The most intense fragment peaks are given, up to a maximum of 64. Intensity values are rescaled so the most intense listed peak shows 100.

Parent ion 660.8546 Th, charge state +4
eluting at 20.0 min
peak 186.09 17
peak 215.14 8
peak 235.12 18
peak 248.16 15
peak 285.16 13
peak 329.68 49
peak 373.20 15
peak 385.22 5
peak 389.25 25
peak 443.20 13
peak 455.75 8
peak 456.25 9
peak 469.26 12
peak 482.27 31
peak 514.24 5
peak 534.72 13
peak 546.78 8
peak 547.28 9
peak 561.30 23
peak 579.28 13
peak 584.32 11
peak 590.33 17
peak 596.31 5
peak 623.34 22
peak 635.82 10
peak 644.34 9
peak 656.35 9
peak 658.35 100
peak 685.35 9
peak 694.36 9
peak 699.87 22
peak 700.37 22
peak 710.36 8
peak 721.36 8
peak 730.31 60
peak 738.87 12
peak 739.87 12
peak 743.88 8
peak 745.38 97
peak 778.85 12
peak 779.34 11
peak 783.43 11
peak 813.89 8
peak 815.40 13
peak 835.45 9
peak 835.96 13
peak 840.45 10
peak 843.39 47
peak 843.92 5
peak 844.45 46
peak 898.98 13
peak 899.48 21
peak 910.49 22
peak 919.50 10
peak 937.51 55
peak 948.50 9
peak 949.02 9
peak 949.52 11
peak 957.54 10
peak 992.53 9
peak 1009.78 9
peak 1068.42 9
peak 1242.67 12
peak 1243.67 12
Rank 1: RNGDASEIKGELKPSTLVSPGDTIR (99%)
Modified residues: none | Monoisotopic mass: 2639.3879 Da | Precursor error: +0.5 ppm | Protein: Polysaccharide export protein (CCNA_00168, A0A0H3C4L8) | Location: 168-192 | Taxon: Caulobacter vibrioides
Ions assigned: 215.14 -> int(TL); 329.68 -> y6 2+; 373.20 -> y7 2+; 389.25 -> y3; 443.20 -> b4; 514.24 -> b5; 561.30 -> y5; 579.28 -> b11 2+; 635.82 -> b12 2+; 656.35 -> precursor-H2O 4+; 658.35 -> y6; 699.87 -> b13 2+; 700.37 -> b13 2+ iso1; 730.31 -> b7; 745.38 -> y7; 815.40 -> a8; 835.45 -> y16 2+; 835.96 -> y16 2+ iso1; 843.39 -> b8; 844.45 -> y8; 898.98 -> b17 2+; 899.48 -> b17 2+ iso1; 957.54 -> y9; 1242.67 -> y12; 1243.67 -> y12 iso1

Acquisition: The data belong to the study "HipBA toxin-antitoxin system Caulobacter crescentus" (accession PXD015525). Sample: Caulobacter vibrioides NA1000. Recorded for this sample: strain: NA1000; material: cells; genotype: wild type; time: exponential phase; medium: PYE; extract: SCX fraction, IMAC phosphopeptide enrichment. Digestion of the proteins employed trypsin. Spectra were recorded on Q Exactive using HCD fragmentation.